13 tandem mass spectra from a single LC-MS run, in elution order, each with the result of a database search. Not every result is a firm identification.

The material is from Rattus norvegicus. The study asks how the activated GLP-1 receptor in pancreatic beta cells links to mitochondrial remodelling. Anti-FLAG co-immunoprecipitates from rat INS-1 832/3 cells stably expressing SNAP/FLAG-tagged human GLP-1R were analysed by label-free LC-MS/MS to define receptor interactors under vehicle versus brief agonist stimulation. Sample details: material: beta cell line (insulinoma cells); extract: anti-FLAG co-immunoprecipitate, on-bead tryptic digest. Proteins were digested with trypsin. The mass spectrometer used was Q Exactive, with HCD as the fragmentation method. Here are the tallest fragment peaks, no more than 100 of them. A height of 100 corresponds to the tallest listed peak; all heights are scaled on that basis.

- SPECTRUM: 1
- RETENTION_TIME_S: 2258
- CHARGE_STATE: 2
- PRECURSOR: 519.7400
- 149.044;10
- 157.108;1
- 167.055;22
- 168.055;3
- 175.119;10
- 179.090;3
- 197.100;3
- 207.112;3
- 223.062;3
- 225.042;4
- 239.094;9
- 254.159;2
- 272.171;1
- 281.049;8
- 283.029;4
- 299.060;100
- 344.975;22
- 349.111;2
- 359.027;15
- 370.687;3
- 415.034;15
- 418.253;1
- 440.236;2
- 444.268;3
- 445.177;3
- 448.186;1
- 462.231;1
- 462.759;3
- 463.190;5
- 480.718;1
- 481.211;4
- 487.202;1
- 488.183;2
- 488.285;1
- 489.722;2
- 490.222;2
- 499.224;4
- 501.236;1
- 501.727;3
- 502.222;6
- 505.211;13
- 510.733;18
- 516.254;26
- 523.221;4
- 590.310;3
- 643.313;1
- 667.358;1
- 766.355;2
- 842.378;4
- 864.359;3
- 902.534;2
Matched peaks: none
Best match: no confident match

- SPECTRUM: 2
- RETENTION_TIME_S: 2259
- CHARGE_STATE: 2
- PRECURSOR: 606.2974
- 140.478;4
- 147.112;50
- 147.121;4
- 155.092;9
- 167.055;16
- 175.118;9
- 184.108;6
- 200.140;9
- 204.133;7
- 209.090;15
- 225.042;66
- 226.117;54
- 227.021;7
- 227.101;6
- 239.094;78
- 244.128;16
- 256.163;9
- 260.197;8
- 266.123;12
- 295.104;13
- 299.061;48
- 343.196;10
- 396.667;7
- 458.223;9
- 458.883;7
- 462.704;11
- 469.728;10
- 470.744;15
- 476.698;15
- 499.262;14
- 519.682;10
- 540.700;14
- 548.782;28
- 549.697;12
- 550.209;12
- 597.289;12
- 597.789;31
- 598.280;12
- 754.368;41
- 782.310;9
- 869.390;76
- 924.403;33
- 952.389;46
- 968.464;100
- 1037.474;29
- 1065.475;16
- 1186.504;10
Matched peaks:
ion	m/z
y1	147.11
b2-H2O	226.12
b2-NH3	227.10
b2	244.13
y2	260.20
b3	343.20
b4	458.22
b9 2+	476.70
y10 2+	548.78
precursor-H2O 2+	597.29
precursor-NH3 2+	597.79
y7	754.37
y8	869.39
a9	924.40
b9	952.39
y9	968.46
b10	1065.48
Best match: DKVDETGNALK with a sodium ion in place of a proton (+21.982 Da) (unlocalised) 90%

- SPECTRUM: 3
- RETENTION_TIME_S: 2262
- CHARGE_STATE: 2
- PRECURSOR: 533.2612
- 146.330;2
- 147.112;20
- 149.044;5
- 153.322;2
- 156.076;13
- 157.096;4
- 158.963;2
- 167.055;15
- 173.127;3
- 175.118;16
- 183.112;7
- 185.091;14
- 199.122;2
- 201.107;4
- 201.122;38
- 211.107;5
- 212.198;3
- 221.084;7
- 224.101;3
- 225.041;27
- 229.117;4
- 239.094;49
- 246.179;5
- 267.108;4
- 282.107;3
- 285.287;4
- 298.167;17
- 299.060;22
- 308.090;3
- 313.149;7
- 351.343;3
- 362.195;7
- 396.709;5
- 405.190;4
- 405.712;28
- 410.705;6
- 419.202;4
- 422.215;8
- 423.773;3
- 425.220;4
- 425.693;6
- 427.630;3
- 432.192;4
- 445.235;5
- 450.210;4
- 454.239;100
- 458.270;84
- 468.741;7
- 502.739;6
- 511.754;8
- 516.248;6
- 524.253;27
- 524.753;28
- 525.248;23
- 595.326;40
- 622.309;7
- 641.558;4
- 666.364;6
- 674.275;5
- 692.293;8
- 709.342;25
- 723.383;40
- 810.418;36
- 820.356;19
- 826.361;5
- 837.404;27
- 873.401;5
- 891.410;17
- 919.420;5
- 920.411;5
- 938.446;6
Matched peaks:
ion	m/z
y1	147.11
a2	201.12
b2-H2O	211.11
b2	229.12
y2	246.18
int. QSP	313.15
y7 2+	419.20
y8 2+	468.74
precursor-H2O 2+	524.25
precursor-NH3 2+	524.75
y5	622.31
b6-H2O	674.28
b6	692.29
y6	709.34
b7	820.36
y7	837.40
a8	891.41
b8	919.42
Best match: EVQSPEQVK and a sodium ion in place of a proton (+21.982 Da), position not fixed by the fragments 90%

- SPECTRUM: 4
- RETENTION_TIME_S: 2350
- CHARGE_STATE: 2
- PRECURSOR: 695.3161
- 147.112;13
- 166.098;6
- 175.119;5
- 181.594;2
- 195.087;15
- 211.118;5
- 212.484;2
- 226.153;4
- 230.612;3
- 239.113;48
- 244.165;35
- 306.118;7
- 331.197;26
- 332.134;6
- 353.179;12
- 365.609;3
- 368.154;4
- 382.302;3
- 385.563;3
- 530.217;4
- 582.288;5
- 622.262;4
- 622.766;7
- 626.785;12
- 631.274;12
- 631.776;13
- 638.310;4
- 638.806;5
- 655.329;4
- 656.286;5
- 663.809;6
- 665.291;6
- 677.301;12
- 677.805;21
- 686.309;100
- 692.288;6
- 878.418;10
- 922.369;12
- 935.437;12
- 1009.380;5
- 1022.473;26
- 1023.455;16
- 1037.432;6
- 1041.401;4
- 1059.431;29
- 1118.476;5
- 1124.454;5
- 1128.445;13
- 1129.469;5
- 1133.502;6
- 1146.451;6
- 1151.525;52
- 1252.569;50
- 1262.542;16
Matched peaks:
ion	m/z
y1	147.11
a2	211.12
y2-H2O	226.15
b2	239.11
y2	244.17
y3	331.20
b3	368.15
b10 2+	530.22
b12 2+	622.26
y12 2+	626.79
precursor-H2O 2+	686.31
y8	878.42
y9	935.44
y10	1022.47
b10	1059.43
a11	1118.48
b11-H2O	1128.45
y11-H2O	1133.50
b11	1146.45
y11	1151.53
y12	1252.57
Best match: HTESGPAELDSPK + a sodium ion in place of a proton (+21.982 Da) (site open) 90%

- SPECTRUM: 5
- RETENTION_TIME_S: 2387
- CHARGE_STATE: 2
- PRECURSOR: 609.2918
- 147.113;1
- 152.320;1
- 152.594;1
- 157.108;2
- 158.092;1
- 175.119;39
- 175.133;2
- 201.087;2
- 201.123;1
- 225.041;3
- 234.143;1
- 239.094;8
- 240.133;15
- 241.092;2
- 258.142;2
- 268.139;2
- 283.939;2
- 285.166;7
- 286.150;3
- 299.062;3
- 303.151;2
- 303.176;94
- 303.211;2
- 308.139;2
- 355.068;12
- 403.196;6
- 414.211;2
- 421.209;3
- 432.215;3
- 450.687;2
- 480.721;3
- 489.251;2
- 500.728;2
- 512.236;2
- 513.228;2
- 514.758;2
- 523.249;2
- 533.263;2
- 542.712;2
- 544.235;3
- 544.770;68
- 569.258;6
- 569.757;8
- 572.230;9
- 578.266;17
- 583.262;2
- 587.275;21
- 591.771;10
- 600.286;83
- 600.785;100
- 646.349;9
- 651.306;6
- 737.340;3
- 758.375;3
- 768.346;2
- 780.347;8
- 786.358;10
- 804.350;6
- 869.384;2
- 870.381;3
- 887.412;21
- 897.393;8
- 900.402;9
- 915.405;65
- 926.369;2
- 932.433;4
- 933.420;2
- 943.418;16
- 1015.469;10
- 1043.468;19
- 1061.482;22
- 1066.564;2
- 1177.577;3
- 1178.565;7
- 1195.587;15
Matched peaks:
ion	m/z
y1-H2O	157.11
y1-NH3	158.09
y1	175.12
b2-H2O	240.13
b2	258.14
y2-H2O	285.17
y2-NH3	286.15
y2	303.18
b3-H2O	403.20
y3-H2O	414.21
b3	421.21
y3	432.22
y7 2+	480.72
b8-H2O 2+	513.23
y4	533.26
a4	544.24
y8 2+	544.77
b4	572.23
precursor-H2O 2+	600.29
precursor-NH3 2+	600.79
y5	646.35
b6-H2O	768.35
y6-NH3	780.35
b6	786.36
a7	887.41
b7-H2O	897.39
b7	915.41
y7-NH3	943.42
a8	1015.47
b8	1043.47
Best match: EKYEITEQR plus a sodium ion in place of a proton (+21.982 Da), site not determined 90%

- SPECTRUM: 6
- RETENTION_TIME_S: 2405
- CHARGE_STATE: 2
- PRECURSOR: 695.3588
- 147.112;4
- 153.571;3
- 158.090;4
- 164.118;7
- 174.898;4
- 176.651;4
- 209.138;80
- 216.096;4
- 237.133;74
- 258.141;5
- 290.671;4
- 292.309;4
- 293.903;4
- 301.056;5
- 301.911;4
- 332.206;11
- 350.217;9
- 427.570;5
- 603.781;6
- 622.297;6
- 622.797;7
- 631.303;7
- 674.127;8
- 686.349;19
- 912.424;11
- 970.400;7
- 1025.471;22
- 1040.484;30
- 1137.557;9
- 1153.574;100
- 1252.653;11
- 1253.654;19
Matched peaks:
ion	m/z
y1	147.11
a2	209.14
int. QS	216.10
b2	237.13
b3-H2O	332.21
b3	350.22
b11 2+	622.30
b11 2+ isotope	622.80
precursor-H2O 2+	686.35
y8	912.42
y9	1040.48
y10	1153.57
y11	1252.65
Best match: HVIQSISAQQEK and a sodium ion in place of a proton (+21.982 Da), position not fixed by the fragments 40%; alternatively anything else 60%

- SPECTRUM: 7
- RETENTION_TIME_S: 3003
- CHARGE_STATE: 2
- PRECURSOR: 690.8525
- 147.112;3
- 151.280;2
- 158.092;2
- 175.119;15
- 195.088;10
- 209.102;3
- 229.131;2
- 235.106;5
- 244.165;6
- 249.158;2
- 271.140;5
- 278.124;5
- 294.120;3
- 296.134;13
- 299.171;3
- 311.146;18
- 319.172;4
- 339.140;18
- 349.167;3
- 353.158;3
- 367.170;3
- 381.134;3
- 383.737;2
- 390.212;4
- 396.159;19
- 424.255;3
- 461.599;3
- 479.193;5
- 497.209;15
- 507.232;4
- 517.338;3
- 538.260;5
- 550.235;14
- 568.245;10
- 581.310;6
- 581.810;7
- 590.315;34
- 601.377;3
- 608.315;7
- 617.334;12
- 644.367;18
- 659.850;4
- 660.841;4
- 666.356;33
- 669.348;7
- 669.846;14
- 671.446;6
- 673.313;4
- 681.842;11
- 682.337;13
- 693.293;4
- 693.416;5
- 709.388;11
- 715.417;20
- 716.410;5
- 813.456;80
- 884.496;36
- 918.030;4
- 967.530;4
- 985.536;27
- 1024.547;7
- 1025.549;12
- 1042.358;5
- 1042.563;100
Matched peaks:
ion	m/z
y1-NH3	158.09
y1	175.12
int. HG	195.09
int. AH	209.10
int. HGT-H2O	278.12
int. HGT	296.13
int. NIA	299.17
a3	311.15
y3	319.17
b3	339.14
int. AHGT	367.17
y4	390.21
b4	396.16
int. PVNI	424.26
b5-H2O	479.19
b5	497.21
b6-H2O	550.24
b6	568.25
y12-H2O 2+	581.31
y12-H2O 2+ isotope	581.81
y12 2+	590.32
y6	617.33
precursor-H2O 2+	681.84
precursor-NH3 2+	682.34
y7	716.41
y8	813.46
y9	884.50
y10-H2O	967.53
y10	985.54
y11-H2O	1024.55
y11	1042.56
Best match: [Carbamyl]-SAHGTAPVNIAGSR 90%

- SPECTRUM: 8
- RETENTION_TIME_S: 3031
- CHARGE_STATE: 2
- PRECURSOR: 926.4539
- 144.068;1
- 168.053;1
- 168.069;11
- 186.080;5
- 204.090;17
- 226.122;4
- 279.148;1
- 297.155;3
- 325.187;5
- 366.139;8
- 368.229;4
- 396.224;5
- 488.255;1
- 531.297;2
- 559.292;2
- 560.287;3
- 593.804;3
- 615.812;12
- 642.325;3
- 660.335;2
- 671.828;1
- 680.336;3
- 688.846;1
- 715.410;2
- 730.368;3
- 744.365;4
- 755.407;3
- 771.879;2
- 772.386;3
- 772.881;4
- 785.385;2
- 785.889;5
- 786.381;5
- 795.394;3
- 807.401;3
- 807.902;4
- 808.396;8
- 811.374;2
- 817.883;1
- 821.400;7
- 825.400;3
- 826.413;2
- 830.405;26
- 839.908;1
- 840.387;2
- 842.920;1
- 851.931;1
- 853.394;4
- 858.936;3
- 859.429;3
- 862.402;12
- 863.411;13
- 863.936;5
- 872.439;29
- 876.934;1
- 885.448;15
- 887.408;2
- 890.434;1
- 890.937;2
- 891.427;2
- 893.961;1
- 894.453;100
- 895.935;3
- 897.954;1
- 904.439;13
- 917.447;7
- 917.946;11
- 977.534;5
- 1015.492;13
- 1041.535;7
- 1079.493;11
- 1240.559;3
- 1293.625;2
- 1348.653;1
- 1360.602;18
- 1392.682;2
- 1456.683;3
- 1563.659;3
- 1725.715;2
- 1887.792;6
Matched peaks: none
Best match: none found

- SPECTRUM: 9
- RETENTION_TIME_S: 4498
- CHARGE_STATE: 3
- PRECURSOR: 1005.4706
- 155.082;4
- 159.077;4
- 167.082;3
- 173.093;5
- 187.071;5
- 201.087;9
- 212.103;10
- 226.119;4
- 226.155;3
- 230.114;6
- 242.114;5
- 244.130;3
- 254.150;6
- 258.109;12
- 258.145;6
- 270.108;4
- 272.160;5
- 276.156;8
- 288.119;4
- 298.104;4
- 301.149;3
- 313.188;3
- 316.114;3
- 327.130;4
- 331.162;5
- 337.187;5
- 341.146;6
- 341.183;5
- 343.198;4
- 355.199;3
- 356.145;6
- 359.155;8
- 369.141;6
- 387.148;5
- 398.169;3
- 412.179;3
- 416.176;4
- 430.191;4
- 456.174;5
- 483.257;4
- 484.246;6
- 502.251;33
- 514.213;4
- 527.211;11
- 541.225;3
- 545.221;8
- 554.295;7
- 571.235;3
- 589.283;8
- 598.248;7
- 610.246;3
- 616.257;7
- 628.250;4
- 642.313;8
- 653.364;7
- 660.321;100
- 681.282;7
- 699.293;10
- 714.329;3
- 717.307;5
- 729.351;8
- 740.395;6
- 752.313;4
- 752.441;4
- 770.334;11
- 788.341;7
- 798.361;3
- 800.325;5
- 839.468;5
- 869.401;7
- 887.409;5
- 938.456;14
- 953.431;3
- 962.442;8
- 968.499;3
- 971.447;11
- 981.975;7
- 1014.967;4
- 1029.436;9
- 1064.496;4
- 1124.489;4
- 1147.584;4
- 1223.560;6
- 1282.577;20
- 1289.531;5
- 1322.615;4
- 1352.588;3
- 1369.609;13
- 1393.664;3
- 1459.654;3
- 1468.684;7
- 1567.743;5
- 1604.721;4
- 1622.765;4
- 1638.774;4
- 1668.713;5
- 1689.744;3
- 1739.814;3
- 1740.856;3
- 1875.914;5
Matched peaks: none
Best match: none found

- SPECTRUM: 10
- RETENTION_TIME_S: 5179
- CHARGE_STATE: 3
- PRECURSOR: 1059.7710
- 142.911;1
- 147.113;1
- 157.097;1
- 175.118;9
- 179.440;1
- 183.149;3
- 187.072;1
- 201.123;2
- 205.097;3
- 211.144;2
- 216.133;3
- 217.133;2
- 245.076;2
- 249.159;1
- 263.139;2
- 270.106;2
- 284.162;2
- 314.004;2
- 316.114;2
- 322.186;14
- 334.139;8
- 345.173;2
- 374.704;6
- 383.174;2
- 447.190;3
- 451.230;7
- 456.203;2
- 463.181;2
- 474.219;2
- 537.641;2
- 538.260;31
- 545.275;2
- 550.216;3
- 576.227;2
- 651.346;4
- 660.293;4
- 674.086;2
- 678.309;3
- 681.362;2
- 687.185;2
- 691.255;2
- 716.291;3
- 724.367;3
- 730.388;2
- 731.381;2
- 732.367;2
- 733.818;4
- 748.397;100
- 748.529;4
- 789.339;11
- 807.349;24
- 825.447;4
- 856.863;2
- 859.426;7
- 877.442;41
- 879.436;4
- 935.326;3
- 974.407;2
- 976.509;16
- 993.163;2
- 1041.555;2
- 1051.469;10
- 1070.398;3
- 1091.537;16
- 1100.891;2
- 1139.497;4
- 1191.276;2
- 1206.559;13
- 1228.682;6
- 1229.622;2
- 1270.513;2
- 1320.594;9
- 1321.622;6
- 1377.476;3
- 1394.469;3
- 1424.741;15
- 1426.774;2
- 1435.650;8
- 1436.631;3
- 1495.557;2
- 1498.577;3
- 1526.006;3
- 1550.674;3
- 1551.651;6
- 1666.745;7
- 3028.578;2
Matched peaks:
ion	m/z
y1	175.12
int. PI-CO	183.15
int. GE	187.07
int. IS	201.12
b2	205.10
int. PI	211.14
int. SK	216.13
int. DE	245.08
int. GEE	316.11
y2	322.19
b3	334.14
y6 2+	374.70
int. PFSD	447.19
y3	451.23
b4	463.18
int. EESK	474.22
y4	538.26
b5	550.22
int. PFSDE	576.23
y5	651.35
b6-H2O	660.29
b6	678.31
int. PFSDED	691.26
y6-H2O	730.39
y6	748.40
b7-H2O	789.34
b7	807.35
y7-H2O	859.43
y7	877.44
y8	976.51
b9	1051.47
y9	1091.54
b19 2+	1100.89
y10	1206.56
y11	1320.59
y13	1550.67
Best match: FGEESKEPFSDEDEDDNDDVEPISEFR isolated at M+1 99%

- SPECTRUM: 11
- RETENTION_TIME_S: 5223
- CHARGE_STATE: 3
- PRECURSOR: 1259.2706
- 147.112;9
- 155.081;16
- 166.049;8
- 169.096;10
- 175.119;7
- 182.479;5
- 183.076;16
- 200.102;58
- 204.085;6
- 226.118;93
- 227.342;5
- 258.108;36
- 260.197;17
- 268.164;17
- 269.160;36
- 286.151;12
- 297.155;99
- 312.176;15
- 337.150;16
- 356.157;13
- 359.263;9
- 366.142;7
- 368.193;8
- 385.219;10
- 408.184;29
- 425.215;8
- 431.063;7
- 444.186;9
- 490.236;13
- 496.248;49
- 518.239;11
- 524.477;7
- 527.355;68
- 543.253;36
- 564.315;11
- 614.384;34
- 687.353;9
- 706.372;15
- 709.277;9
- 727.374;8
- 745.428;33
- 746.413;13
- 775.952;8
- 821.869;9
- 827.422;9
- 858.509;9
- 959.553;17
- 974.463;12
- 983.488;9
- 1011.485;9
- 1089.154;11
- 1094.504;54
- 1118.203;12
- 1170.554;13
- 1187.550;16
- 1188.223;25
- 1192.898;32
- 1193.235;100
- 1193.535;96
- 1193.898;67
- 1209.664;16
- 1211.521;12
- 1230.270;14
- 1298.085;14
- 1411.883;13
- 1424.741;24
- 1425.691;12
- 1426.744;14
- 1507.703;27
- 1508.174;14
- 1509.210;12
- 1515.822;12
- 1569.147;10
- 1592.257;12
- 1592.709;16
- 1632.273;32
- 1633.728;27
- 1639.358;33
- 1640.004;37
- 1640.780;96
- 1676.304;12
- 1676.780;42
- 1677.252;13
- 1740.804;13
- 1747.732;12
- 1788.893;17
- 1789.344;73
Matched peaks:
ion	m/z
y1	147.11
b2-NH3	183.08
b2	200.10
int. PGA	226.12
y2	260.20
int. PGL	268.16
a3	269.16
b3	297.16
b4-NH3	337.15
y3	359.26
b5-NH3	408.18
b5	425.22
b6	496.25
y5	527.36
y6	614.38
y7	745.43
y8	858.51
y9	959.55
y36 3+	1192.90
y36 3+ isotope	1193.24
y11	1209.66
y13	1424.74
y28 2+	1425.69
y31 2+	1592.26
y32-NH3 2+	1632.27
y32 2+	1640.78
y33 2+	1676.30
Best match: AQPGAAPGLYQQSAEGSSGQGTATNSQSYTIMSPAVLK with a sodium ion in place of a proton (+21.982 Da) (unlocalised) 40%; alternatively anything else 60%

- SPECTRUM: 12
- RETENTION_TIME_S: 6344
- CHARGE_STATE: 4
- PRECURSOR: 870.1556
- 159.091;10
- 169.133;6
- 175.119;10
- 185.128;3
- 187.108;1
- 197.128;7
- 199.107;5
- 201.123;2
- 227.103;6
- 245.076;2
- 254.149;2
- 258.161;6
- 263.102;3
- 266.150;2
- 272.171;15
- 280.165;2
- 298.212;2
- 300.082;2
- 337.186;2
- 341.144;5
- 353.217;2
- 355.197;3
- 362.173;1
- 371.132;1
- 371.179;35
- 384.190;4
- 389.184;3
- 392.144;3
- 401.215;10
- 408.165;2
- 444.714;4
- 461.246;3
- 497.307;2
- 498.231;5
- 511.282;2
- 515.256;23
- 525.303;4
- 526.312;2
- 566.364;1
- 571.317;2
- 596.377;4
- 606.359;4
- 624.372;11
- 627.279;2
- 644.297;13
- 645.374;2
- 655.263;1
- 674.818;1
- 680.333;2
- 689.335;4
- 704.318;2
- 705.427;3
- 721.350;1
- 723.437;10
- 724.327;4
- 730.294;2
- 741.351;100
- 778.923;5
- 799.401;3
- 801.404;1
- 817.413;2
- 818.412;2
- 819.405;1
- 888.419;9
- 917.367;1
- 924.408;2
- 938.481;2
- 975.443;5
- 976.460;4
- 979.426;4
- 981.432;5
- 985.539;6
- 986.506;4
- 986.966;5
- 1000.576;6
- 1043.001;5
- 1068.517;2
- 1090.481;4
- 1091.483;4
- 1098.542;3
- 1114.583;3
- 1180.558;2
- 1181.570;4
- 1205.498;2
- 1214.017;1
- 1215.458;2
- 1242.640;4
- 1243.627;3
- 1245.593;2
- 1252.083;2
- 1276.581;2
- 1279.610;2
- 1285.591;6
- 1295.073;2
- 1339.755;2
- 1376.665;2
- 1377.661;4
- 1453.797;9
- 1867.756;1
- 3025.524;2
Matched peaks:
ion	m/z
imm. W	159.09
a2	169.13
y1	175.12
b2	197.13
int. PE-CO	199.11
int. PE	227.10
int. DE	245.08
int. PVG	254.15
int. FD	263.10
int. PEN	341.14
b4	353.22
int. PVGT	355.20
y6-H2O 2+	362.17
y6 2+	371.18
y3-NH3	384.19
int. FDE	392.14
y3	401.22
y7 2+	444.71
y4-NH3	498.23
b6	511.28
y4	515.26
int. PVGTGL	525.30
a7	596.38
b7-H2O	606.36
b7	624.37
y5-NH3	627.28
y5	644.30
b8-H2O	705.43
b8	723.44
y6-NH3	724.33
y6	741.35
y7	888.42
y8	975.44
b10	985.54
b19 2+	1043.00
y9	1090.48
y9 isotope	1091.48
b11	1114.58
y10	1205.50
b12	1242.64
b23-H2O 2+	1285.59
Best match: VPVGTGLVFDEQLNDFHCLWDDSFPENPER isolated at M+2 98%

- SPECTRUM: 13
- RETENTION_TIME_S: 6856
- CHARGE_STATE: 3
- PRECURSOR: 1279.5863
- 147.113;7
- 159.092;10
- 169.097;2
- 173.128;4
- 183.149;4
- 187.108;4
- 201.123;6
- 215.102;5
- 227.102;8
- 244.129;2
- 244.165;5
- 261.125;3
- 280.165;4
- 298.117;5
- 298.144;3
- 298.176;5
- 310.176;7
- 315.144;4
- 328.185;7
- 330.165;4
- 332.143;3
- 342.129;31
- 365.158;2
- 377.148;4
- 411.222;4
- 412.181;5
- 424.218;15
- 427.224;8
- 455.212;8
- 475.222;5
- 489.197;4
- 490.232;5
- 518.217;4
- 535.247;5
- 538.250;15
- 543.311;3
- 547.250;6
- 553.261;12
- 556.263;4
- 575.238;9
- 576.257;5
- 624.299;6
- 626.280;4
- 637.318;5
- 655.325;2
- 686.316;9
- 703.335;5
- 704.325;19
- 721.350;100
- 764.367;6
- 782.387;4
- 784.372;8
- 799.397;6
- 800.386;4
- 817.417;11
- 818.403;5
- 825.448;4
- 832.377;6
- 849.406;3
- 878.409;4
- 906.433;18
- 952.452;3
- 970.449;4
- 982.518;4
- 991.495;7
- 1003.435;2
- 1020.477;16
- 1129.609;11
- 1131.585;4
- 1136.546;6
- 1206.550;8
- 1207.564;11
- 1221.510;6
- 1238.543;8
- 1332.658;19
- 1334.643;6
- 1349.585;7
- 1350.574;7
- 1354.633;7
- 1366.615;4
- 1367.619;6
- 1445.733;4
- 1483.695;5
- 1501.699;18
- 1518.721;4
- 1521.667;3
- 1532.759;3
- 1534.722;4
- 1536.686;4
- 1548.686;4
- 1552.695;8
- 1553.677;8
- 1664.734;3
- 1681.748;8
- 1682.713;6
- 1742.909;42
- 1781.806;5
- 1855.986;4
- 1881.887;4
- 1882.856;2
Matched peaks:
ion	m/z
y1	147.11
imm. W	159.09
int. PA	169.10
int. SL-CO	173.13
int. VS	187.11
int. SL	201.12
b2-NH3	227.10
b2	244.13
y2	310.18
int. WQ	315.14
int. ITD	330.17
int. PED	342.13
int. PAEN	412.18
y3	424.22
int. PEDI	455.21
int. FPED	489.20
y4-H2O	535.25
b5	543.31
y4	553.26
int. PEDIT	556.26
y5	624.30
int. PEDITV	655.33
y6-H2O	703.34
y6-NH3	704.33
y6	721.35
y7-NH3	832.38
y7	849.41
b8	878.41
y8	906.43
b9	991.50
y9-NH3	1003.44
y9	1020.48
b11	1207.56
y10-NH3	1221.51
y10	1238.54
y11-NH3	1349.59
b12	1354.63
y11	1366.62
y11 isotope	1367.62
b13-H2O	1483.70
b13	1501.70
y25-H2O 2+	1536.69
y12	1552.70
y13	1681.75
Best match: DKVSLTCMITDFFPEDITVEWQW[Dioxidation]NGQPAENYK 90%